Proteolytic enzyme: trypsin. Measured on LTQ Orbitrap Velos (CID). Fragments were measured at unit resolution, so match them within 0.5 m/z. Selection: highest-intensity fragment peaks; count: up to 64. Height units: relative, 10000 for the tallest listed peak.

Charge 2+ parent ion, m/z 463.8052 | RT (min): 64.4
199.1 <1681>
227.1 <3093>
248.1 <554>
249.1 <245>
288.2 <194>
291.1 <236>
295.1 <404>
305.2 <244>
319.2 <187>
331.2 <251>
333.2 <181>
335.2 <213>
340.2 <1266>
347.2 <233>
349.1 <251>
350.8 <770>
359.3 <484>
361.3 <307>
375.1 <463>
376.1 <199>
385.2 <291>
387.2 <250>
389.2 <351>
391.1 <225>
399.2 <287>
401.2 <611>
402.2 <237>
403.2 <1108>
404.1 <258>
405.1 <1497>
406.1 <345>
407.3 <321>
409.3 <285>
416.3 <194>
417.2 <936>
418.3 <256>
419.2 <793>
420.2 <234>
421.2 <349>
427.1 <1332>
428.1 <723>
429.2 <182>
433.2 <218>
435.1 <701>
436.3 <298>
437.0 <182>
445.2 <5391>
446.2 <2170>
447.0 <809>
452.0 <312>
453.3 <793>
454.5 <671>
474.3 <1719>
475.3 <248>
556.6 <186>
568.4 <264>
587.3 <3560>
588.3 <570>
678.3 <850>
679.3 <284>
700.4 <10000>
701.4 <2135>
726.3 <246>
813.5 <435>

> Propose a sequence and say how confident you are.
- ILILDALR - secure, 99%

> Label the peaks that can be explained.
[(199.1, "a2"), (227.1, "b2"), (288.2, "y2"), (340.2, "b3"), (359.3, "y3"), (453.3, "b4"), (474.3, "y4"), (475.3, "y4 M+1"), (568.4, "b5"), (587.3, "y5"), (588.3, "y5 M+1"), (700.4, "y6"), (701.4, "y6 M+1"), (813.5, "y7")]

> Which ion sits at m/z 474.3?
Peak m/z 474.3 -> y4: the last 4 residues (DALR), charge 1+.

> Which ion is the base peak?
The ion y6 accounts for m/z 700.4: the last 6 residues (ILDALR), charge 1+.

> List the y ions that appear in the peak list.
y2, y3, y4, y5, y6 and y7.

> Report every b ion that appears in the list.
b2, b3, b4 and b5.